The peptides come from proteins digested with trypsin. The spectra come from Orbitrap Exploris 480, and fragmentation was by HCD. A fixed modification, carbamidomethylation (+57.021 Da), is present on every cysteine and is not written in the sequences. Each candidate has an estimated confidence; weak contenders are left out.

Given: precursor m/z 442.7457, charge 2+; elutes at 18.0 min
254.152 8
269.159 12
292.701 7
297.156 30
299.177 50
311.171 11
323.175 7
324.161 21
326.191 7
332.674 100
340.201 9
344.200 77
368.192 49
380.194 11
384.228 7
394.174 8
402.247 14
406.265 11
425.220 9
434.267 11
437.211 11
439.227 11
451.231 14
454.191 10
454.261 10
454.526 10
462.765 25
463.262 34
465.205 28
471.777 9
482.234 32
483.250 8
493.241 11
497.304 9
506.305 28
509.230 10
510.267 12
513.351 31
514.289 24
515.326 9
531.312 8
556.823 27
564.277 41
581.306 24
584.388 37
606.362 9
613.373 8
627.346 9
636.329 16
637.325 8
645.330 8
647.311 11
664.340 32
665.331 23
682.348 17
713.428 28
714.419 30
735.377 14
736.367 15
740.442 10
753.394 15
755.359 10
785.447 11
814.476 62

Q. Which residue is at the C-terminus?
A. Leucine or isoleucine (L/I)

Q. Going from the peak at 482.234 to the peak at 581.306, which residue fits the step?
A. The interval measures 99.072 and matches valine (V), residue mass 99.068.

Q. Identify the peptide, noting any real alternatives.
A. GPAAANVTAL, 98%

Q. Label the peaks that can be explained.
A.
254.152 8 ?
269.159 12 a4
292.701 7 ?
297.156 30 b4
299.177 50 ?
311.171 11 internal PAAA
323.175 7 ?
324.161 21 ?
326.191 7 ?
332.674 100 ?
340.201 9 ?
344.200 77 ?
368.192 49 b5
380.194 11 ?
384.228 7 ?
394.174 8 ?
402.247 14 ?
406.265 11 ?
425.220 9 ?
434.267 11 ?
437.211 11 ?
439.227 11 ?
451.231 14 ?
454.191 10 ?
454.261 10 ?
454.526 10 ?
462.765 25 ?
463.262 34 ?
465.205 28 b6-NH3
471.777 9 ?
482.234 32 b6
483.250 8 ?
493.241 11 ?
497.304 9 ?
506.305 28 ?
509.230 10 ?
510.267 12 ?
513.351 31 ?
514.289 24 ?
515.326 9 ?
531.312 8 ?
556.823 27 ?
564.277 41 b7-NH3
581.306 24 b7
584.388 37 ?
606.362 9 ?
613.373 8 ?
627.346 9 ?
636.329 16 ?
637.325 8 ?
645.330 8 ?
647.311 11 ?
664.340 32 b8-H2O
665.331 23 b8-NH3
682.348 17 b8
713.428 28 ?
714.419 30 ?
735.377 14 b9-H2O
736.367 15 b9-NH3
740.442 10 ?
753.394 15 b9
755.359 10 ?
785.447 11 ?
814.476 62 ?